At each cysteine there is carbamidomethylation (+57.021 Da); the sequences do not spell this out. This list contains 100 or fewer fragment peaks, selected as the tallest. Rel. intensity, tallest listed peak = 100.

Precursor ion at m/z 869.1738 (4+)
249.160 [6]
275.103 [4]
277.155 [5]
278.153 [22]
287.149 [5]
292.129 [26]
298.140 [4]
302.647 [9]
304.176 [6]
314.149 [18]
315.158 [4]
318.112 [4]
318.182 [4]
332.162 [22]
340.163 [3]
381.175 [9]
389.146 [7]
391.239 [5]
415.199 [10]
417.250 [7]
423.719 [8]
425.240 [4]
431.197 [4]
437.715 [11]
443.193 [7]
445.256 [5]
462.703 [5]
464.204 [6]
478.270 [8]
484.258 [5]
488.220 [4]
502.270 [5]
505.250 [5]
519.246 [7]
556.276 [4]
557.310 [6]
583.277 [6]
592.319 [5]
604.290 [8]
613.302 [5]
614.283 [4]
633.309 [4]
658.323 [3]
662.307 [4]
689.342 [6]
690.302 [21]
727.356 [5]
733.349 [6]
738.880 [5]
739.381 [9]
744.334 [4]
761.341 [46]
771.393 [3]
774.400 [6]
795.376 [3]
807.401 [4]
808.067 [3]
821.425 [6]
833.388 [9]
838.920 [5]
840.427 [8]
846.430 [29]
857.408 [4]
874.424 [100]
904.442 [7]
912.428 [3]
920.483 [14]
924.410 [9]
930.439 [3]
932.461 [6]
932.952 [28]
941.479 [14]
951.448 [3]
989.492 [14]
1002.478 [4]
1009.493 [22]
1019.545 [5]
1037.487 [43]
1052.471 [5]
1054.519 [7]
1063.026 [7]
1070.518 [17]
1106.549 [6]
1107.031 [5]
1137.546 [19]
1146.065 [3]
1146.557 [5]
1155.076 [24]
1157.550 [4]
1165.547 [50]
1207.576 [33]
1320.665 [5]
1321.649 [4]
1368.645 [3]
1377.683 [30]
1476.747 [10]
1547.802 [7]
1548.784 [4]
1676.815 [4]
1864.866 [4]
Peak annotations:
278.153: y2 +MK
391.239: y3 +I
478.270: y4 +S
592.319: y5 +N
739.381: y6 +F
840.427: y7 +T
941.479: y8 +T
1070.518: y9 +E
1207.576: y10 +H
604.290: y10²⁺
1320.665: y11 +I
1377.683: y12 +G
689.342: y12²⁺
1476.747: y13 +V
738.880: y13²⁺
1547.802: y14 +A
774.400: y14²⁺
1676.815: y15 +E
838.920: y15²⁺
904.442: y16²⁺ +M
932.952: y17²⁺ +G
989.492: y18²⁺ +L
1063.026: y19²⁺ +F
1106.549: y20²⁺ +S
1155.076: y21²⁺ +P
304.176: b2 +FR
464.204: b3 +C
690.302: b5 +PE
761.341: b6 +A
381.175: b6²⁺
874.424: b7 +L
437.715: b7²⁺
1037.487: b8 +Y
519.246: b8²⁺
1165.547: b9 +Q
583.277: b9²⁺
912.428: b24³⁺
1054.519: y19-NH3²⁺
1146.065: y21-H2O²⁺
1146.557: y21-NH3²⁺
287.149: b2-NH3
857.408: b7-NH3
662.307: a5
733.349: a6
846.430: a7
1009.493: a8
1137.546: a9
249.160: LY-CO internal
277.155: LY internal
292.129: YQ internal
298.140: PEA internal
314.149: PSF-H2O internal
318.112: GME internal
318.182: FLG internal
332.162: PSF internal
389.146: GMEA internal
431.197: LGME internal
502.270: LYQP internal
633.309: PSFLGM internal
What it could be:
* FRCPEALYQPSFLGMEAVGIHETTFNSIMK, probability 99%
Modified residues: only the fixed ones
Share of listed intensity explained: 79%
Backbone bonds with an ion: 26 of 29
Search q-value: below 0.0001
Protein: Actin cytoplasmic type 5 (EmuJ_000036300, A0A087VX00)
Residues: 258-287
Species: Echinococcus multilocularis
Observed mass: 3472.666 Da
Order not fixed by the main ion series: F1-R2, P4-E5, M29-K30

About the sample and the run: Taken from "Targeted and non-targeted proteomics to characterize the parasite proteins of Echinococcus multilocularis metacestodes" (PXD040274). The sample was sourced from Echinococcus multilocularis. Experimental condition: material: metacestode vesicle tissue; method: nanoLC C18, Q Exactive, data-dependent label-free. Digested with trypsin. The experiment used HCD for fragmentation.